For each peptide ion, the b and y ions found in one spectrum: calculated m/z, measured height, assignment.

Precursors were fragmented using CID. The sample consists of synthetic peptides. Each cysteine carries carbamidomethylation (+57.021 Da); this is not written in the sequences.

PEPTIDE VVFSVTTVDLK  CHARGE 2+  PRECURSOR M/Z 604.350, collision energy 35
(199.144,0.14) b2
(260.197,0.09) y2
(288.174,0.02) y5++
(346.213,0.12) b3
(375.224,0.19) y3
(388.232,0.05) y7++
(431.748,0.02) y8++
(433.245,0.19) b4
(474.292,0.14) y4
(505.282,0.84) y9++
(532.313,0.47) b5
(554.816,0.26) y10++
(575.340,0.51) y5
(633.361,0.07) b6
(676.388,1.00) y6
(734.408,0.02) b7
(775.456,0.40) y7
(833.477,0.05) b8
(862.488,0.33) y8
(948.504,0.14) b9
(1009.556,0.88) y9
(1061.588,0.12) b10

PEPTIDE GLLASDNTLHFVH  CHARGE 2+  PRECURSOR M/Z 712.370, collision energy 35
(255.145,0.07) y2
(284.197,0.20) b3
(355.234,0.10) b4
(402.214,0.25) y3
(434.227,0.03) y7++
(442.266,0.05) b5
(491.741,0.02) y8++
(511.767,0.06) b10++
(535.257,0.13) y9++
(539.273,0.49) y4
(557.293,0.07) b6
(570.775,0.42) y10++
(585.301,0.03) b11++
(627.317,1.00) y11++
(634.835,0.02) b12++
(652.357,0.17) y5
(671.336,0.04) b7
(683.859,0.04) y12++
(753.404,0.12) y6
(772.384,0.04) b8
(867.447,0.41) y7
(885.468,0.07) b9
(982.474,0.27) y8
(1022.527,0.37) b10
(1069.506,0.67) y9
(1140.543,0.35) y10
(1169.595,0.10) b11
(1253.627,0.05) y11
(1268.663,0.79) b12

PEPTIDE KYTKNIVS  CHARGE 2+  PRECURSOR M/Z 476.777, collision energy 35
(205.118,0.05) y2
(292.166,0.06) b2
(374.721,0.05) b6++
(393.213,0.17) b3
(424.255,1.00) b7++
(521.308,0.05) b4
(560.340,0.03) y5
(635.351,0.01) b5
(661.388,0.15) y6
(748.435,0.12) b6
(824.451,0.33) y7
(847.504,0.03) b7

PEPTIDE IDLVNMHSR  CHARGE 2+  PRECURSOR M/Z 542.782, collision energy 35
(175.119,0.05) y1
(229.118,0.06) b2
(262.151,0.12) y2
(322.650,0.06) y5++
(342.202,0.20) b3
(372.185,0.08) y6++
(399.210,0.18) y3
(412.210,0.05) b7++
(428.727,1.00) y7++
(441.271,0.13) b4
(455.726,0.04) b8++
(486.240,0.33) y8++
(530.250,0.76) y4
(555.314,0.02) b5
(644.293,0.72) y5
(686.354,0.06) b6
(743.362,0.30) y6
(823.413,0.12) b7
(856.446,0.17) y7
(910.445,0.06) b8
(971.473,0.05) y8

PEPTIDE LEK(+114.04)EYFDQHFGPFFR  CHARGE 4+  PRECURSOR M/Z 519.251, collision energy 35
(243.134,0.15) b2
(283.658,0.07) y4++
(307.661,0.07) b4++
(322.187,0.03) y2
(384.186,0.04) y9+++
(385.703,0.04) y6++
(389.193,0.16) b5++
(433.209,0.40) y10+++
(454.232,0.10) y7++
(462.727,0.17) b6++
(469.256,0.04) y3
(484.558,0.02) b10+++
(485.272,0.03) b3
(487.563,0.29) y11+++
(503.565,0.05) b11+++
(535.916,0.02) b12+++
(566.309,0.06) y4
(575.775,1.00) y9++
(584.269,0.01) b8++
(584.939,0.01) b13+++
(611.290,0.91) y13+++
(614.314,0.10) b4
(623.330,0.07) y5
(649.309,0.76) y10++
(652.799,0.07) b9++
(654.304,0.44) y14+++
(730.841,0.32) y11++
(754.844,0.07) b11++
(770.398,0.05) y6
(777.378,0.10) b5
(795.362,0.03) y12++

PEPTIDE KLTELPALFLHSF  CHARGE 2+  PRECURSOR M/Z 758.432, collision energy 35
(242.186,0.03) b2
(253.118,0.01) y2
(343.234,0.02) b3
(390.177,0.16) y3
(417.729,0.01) y7++
(466.255,0.03) y8++
(472.277,0.05) b4
(503.261,0.08) y4
(507.305,0.02) b9++
(522.797,0.01) y9++
(585.361,0.38) b5
(632.377,0.68) b11++
(650.330,0.18) y5
(675.893,0.71) b12++
(682.413,0.02) b6
(694.385,0.01) y12++
(763.414,0.03) y6
(834.451,0.03) y7
(866.535,0.22) b8
(931.504,1.00) y8
(1013.603,0.26) b9
(1044.588,0.16) y9
(1126.687,0.58) b10
(1173.630,0.06) y10
(1263.746,0.03) b11
(1274.678,0.22) y11
(1387.762,0.11) y12

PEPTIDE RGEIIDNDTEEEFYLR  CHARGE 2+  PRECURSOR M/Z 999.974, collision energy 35
(343.172,0.06) b3
(451.266,0.04) y3
(456.257,0.03) b4
(457.222,0.03) b8++
(507.746,0.03) b9++
(569.341,0.09) b5
(572.267,0.02) b10++
(598.335,0.27) y4
(601.272,0.02) y9++
(636.789,0.04) b11++
(658.294,0.03) y10++
(684.367,1.00) b6
(701.310,0.05) b12++
(715.807,0.02) y11++
(727.377,0.21) y5
(772.349,0.10) y12++
(774.844,0.02) b13++
(798.410,0.08) b7
(828.891,0.04) y13++
(856.420,0.20) y6
(893.413,0.08) y14++
(912.918,0.05) b15++
(913.437,0.66) b8
(921.923,0.04) y15++
(985.463,0.05) y7
(1014.485,0.03) b9
(1086.510,0.65) y8
(1143.528,0.15) b10
(1201.537,0.05) y9
(1272.570,0.19) b11
(1315.580,0.84) y10
(1401.613,0.19) b12
(1430.607,0.07) y11
(1543.691,0.02) y12
(1548.681,0.07) b13
(1656.775,0.04) y13
(1711.745,0.05) b14
(1785.818,0.01) y14
(1824.829,0.08) b15
(1842.839,0.04) y15

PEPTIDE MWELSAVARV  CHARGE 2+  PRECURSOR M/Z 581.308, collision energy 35
(274.187,0.06) y2
(318.127,0.15) b2
(345.224,0.10) y3
(358.227,0.02) y7++
(422.748,0.04) y8++
(444.293,0.10) y4
(447.170,0.10) b3
(515.330,0.14) y5
(515.788,0.06) y9++
(522.768,1.00) b9++
(560.254,0.21) b4
(602.362,0.17) y6
(647.286,0.04) b5
(715.446,0.12) y7
(718.323,0.04) b6
(817.391,0.03) b7
(844.489,0.23) y8
(888.428,0.04) b8
(1030.568,0.01) y9
(1044.530,0.02) b9

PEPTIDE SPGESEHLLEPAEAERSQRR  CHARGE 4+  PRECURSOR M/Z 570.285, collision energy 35
(175.119,0.01) y1
(185.092,0.02) b2
(351.710,0.02) y5++
(362.648,0.03) b7++
(371.156,0.02) b4
(400.546,0.28) y10+++
(419.190,0.06) b8++
(451.749,0.05) y7++
(475.733,0.05) b9++
(481.255,0.02) y12+++
(516.271,0.05) y8++
(518.950,0.02) y13+++
(540.254,0.30) b10++
(546.311,0.04) y4
(551.789,0.10) y9++
(600.316,0.47) y10++
(607.287,0.02) b17+++
(624.299,0.01) b12++
(636.661,0.17) y16+++
(649.973,0.03) b18+++
(664.837,0.13) y11++
(679.675,0.11) y17+++
(688.820,0.03) b13++
(698.682,1.00) y18+++
(702.412,0.05) y5
(721.379,0.14) y12++
(724.290,0.06) b7
(731.033,0.03) y19+++
(777.921,0.03) y13++
(837.374,0.03) b8
(950.458,0.02) b9
(1079.500,0.04) b10

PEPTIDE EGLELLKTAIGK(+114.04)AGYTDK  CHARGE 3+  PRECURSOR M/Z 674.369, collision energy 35
(262.140,0.08) y2
(300.155,0.13) b3
(327.658,0.02) y6++
(363.187,0.14) y3
(392.234,0.01) b7++
(429.198,0.09) b4
(448.727,0.27) y7++
(477.238,0.89) y8++
(478.277,0.15) b9++
(526.251,0.23) y4
(533.780,0.48) y9++
(534.819,0.04) b10++
(542.282,0.08) b5
(569.299,0.07) y10++
(583.272,0.78) y5
(619.822,0.20) y11++
(654.309,0.92) y6
(655.366,0.55) b6
(683.870,0.25) y12++
(684.398,0.29) b12++
(719.917,0.08) b13++
(740.412,1.00) y13++
(748.428,0.05) b14++
(783.461,0.05) b7
(796.954,0.56) y14++
(829.959,0.07) b15++
(861.475,0.66) y15++
(880.483,0.04) b16++
(884.509,0.05) b8
(896.447,0.14) y7
(918.017,0.04) y16++
(937.997,0.47) b17++
(946.528,0.05) y17++
(953.469,0.68) y8
(955.546,0.25) b9
(1066.553,0.10) y9
(1068.630,0.21) b10
(1125.651,0.06) b11
(1137.590,0.02) y10
(1238.638,0.01) y11

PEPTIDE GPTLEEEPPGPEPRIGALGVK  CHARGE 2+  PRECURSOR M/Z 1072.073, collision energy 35
(416.287,0.01) y4
(498.256,0.02) b5
(544.345,0.02) y6
(627.298,0.03) b6
(645.880,0.02) y13++
(657.429,0.01) y7
(694.406,0.27) y14++
(756.341,0.11) b7
(758.928,0.01) y15++
(823.449,0.05) y16++
(853.394,0.03) b8
(864.434,0.01) b17++
(887.970,0.04) y17++
(910.583,0.35) y9
(920.976,0.03) b18++
(944.512,0.10) y18++
(949.486,0.04) b19++
(950.447,0.02) b9
(995.036,0.03) y19++
(999.021,0.21) b20++
(1007.468,0.05) b10
(1039.626,0.02) y10
(1136.679,0.05) y11
(1193.700,0.14) y12
(1233.563,0.11) b12
(1290.753,0.16) y13
(1387.806,1.00) y14
(1486.717,0.01) b14
(1516.848,0.09) y15
(1599.801,0.02) b15
(1645.891,0.04) y16
(1727.860,0.02) b17
(1774.933,0.02) y17
(1840.944,0.02) b18

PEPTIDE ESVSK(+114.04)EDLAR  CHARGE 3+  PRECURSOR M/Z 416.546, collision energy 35
(175.119,0.11) y1
(180.124,0.08) y3++
(217.082,0.02) b2
(237.637,0.20) y4++
(246.156,0.72) y2
(302.158,0.22) y5++
(316.150,0.03) b3
(359.240,0.68) y3
(387.685,0.04) b6++
(403.182,0.05) b4
(423.227,0.26) y6++
(445.199,0.02) b7++
(466.743,0.62) y7++
(474.267,1.00) y4
(501.741,0.04) b8++
(516.278,0.11) y8++
(537.259,0.02) b9++
(559.794,0.07) y9++
(603.310,0.30) y5

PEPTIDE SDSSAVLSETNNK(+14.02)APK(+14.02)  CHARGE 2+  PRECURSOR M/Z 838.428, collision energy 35
(258.181,0.09) y2
(290.098,0.02) b3
(329.218,0.07) y3
(448.167,0.06) b5
(465.256,0.01) y8++
(471.329,0.03) y4
(508.772,0.04) y9++
(547.236,0.09) b6
(565.314,0.12) y10++
(585.372,0.03) y5
(614.848,0.15) y11++
(650.367,0.08) y12++
(660.320,0.03) b7
(693.883,0.09) y13++
(699.415,0.06) y6
(709.842,0.01) b14++
(737.399,1.00) y14++
(747.352,0.01) b8
(794.912,0.05) y15++
(800.462,0.28) y7
(876.395,0.01) b9
(929.505,0.17) y8
(1016.537,0.78) y9
(1091.485,0.01) b11
(1129.621,0.70) y10
(1205.528,0.03) b12
(1228.690,0.17) y11
(1299.727,0.04) y12
(1347.639,0.02) b13
(1418.676,0.27) b14
(1515.729,0.01) b15

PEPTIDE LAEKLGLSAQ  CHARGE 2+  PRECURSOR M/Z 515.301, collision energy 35
(147.076,0.08) y1
(185.128,0.26) b2
(218.114,0.18) y2
(305.146,0.34) y3
(314.171,0.13) b3
(418.230,0.18) y4
(423.240,0.15) y8++
(442.266,0.27) b4
(458.759,0.11) y9++
(475.251,0.29) y5
(555.350,0.30) b5
(588.335,0.25) y6
(612.372,0.25) b6
(716.430,0.32) y7
(725.456,0.94) b7
(812.488,0.35) b8
(845.473,1.00) y8
(883.525,0.96) b9
(916.510,0.15) y9